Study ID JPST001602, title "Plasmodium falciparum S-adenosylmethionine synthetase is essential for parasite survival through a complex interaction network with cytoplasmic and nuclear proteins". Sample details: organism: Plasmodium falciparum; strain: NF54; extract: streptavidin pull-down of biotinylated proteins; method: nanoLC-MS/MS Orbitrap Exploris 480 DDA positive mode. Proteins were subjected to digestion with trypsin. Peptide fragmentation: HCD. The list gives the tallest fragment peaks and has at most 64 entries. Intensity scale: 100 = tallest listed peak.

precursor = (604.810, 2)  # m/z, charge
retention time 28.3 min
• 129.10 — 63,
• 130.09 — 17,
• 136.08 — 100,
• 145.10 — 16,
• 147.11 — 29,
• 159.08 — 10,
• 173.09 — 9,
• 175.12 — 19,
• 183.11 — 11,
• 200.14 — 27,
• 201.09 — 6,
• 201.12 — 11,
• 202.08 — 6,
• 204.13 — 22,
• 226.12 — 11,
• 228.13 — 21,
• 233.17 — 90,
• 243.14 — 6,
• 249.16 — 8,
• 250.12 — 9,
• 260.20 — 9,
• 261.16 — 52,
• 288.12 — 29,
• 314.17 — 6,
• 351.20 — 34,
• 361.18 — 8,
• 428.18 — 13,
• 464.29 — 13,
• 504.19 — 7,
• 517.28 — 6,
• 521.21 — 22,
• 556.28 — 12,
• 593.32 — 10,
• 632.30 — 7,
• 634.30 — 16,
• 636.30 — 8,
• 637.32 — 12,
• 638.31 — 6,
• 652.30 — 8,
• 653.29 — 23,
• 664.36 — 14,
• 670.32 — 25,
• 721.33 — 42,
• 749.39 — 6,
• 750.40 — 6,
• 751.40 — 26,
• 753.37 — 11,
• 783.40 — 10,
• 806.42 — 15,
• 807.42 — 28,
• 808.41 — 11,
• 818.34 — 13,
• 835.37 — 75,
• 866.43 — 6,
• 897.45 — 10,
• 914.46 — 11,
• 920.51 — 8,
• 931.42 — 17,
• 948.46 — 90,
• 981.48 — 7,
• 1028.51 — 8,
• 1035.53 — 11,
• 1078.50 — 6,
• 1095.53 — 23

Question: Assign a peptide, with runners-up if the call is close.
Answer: IFLNSIC[+57.0215]GER (near certain, 99%)

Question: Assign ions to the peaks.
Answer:
175.12,y1
361.18,y3
521.21,y4
634.30,y5
721.33,y6
835.37,y7
948.46,y8
1095.53,y9
261.16,b2
504.19,y4-17
818.34,y7-17
931.42,y8-17
1078.50,y9-17
233.17,a2
Likely co-fragmented peptide: KNPTDNINYSAEIFGK, charge 3, m/z 604.31; its peaks: y1 147.11, y2 204.13, y3 351.20, y4 464.29, b5 556.28, y6 664.36, b6 670.32, y7 751.40, b7 783.40, b8 897.45, y9 1028.51